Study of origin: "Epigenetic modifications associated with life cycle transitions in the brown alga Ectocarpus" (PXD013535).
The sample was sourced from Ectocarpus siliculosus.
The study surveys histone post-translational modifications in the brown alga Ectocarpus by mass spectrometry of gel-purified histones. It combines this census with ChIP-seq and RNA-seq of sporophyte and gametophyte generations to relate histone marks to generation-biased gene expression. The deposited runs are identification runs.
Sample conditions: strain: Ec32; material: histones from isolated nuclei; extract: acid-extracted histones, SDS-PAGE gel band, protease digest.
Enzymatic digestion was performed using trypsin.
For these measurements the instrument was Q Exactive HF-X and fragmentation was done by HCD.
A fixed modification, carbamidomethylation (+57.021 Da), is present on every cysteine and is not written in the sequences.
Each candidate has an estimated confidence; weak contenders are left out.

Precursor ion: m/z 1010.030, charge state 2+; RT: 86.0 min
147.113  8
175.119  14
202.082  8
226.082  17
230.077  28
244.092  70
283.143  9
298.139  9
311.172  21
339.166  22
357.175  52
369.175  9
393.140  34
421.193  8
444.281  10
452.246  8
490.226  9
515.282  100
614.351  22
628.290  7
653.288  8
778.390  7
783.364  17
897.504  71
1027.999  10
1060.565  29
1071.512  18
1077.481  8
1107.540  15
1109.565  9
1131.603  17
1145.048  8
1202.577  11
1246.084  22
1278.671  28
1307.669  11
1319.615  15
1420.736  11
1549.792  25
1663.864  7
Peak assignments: y1 (147.113) | b2-H2O (226.082) | b2 (244.092) | int PEA (298.139) | b3-H2O (339.166) | b3 (357.175) | int PEAA (369.175) | b4-H2O (452.246) | y5 (515.282) | y6 (614.351) | y9 (897.504) | y10 (1060.565) | y11 (1131.603) | b11-NH3 (1202.577) | y12 (1278.671) | y15 (1549.792)
Putative IDs: {"ENILN(+0.98)GVFAYPSVVPEAAK": "95%"}
Share of listed intensity explained: 61%; Backbone bonds with an ion: 10 of 18; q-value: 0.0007; Source protein: Uncharacterized protein (Esi_0094_0056, D7G915); Species: Ectocarpus siliculosus; Observed mass: 2018.045 Da; Residues whose order the peaks leave open: E1-N2, N5-V7, P11-V13, P15-A18